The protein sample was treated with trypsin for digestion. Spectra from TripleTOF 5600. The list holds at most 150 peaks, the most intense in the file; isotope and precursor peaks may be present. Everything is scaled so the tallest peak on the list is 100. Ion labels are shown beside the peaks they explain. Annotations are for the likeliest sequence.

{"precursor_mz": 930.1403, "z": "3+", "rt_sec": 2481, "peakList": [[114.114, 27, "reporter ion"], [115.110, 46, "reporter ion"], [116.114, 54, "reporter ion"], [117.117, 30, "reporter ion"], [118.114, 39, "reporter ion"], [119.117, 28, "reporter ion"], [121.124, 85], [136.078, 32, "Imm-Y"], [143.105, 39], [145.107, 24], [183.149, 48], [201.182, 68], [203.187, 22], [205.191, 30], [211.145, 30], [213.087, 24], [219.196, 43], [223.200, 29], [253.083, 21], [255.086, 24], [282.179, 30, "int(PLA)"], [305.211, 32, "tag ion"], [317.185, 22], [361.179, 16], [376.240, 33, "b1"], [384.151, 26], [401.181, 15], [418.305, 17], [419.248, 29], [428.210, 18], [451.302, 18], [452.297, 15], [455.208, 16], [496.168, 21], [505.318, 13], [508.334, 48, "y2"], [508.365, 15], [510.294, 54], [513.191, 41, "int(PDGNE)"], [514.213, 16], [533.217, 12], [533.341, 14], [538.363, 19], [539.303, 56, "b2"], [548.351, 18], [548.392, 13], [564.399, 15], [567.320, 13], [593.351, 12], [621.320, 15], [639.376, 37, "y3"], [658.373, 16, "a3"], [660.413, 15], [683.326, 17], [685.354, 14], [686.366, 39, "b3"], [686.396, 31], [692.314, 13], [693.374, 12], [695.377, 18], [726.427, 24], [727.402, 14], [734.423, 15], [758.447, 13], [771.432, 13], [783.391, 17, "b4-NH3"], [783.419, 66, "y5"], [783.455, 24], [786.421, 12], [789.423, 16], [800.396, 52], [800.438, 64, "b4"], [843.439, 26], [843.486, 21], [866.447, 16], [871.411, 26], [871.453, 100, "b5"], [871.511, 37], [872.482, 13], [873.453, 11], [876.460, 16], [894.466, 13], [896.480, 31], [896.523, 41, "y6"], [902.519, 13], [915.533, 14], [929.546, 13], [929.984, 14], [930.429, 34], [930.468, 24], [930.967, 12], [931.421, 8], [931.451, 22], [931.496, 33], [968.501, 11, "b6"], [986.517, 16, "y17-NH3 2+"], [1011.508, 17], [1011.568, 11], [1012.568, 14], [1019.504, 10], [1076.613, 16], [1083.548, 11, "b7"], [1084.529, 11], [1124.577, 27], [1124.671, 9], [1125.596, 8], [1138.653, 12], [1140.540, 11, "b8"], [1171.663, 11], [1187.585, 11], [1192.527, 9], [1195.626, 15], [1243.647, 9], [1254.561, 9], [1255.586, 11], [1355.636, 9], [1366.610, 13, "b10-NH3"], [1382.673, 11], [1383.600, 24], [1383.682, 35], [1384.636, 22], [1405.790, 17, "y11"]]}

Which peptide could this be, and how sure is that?
  [iTRAQ8plex]-AYFNAPDGNEPLALDLGSMGK[iTRAQ8plex] 99%

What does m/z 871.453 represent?
You are looking at b5 at m/z 871.453, which corresponds to the first 5 residues (AYFNA), charge 1+.

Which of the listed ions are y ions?
y2, y3, y5, y6 and y11.

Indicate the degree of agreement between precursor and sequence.
The calculated m/z equals 930.1527; accordingly, the error equals -13.3 ppm.